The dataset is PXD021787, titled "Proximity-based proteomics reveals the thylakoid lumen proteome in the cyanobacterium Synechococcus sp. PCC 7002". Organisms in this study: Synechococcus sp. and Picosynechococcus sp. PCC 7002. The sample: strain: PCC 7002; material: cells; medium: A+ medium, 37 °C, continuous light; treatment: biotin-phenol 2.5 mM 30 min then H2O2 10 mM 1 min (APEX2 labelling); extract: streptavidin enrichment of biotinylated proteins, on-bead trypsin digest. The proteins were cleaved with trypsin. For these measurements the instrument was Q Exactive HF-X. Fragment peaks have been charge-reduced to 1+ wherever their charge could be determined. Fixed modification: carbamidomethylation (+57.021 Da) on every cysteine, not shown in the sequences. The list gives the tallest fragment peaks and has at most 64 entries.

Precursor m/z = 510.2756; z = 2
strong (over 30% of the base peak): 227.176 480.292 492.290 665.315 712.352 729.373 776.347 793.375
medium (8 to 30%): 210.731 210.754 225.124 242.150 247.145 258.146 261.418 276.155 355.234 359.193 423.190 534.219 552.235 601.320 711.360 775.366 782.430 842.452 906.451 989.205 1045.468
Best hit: LIQLEM[Oxidation]EK
Reliability: weak
Other contenders: ILQLEM[Oxidation]EK [weak]
The I/L forms fit the peaks equally well.
Observed mass: 1018.537 Da
Peak labels for the first candidate:
- 776.347: y6-NH3
- 793.375: y6
- 227.176: b2
- 665.315: y5
- 729.373: y6-CH4SO
- 601.320: y5-CH4SO
- 775.366: y6-H2O
- 423.190: y3
- 906.451: y7
- 552.235: y4
- 242.150: int(IQ)
- 534.219: y4-H2O
- 258.146: y2-H2O
- 276.155: y2
- 359.193: y3-CH4SO
- 355.234: b3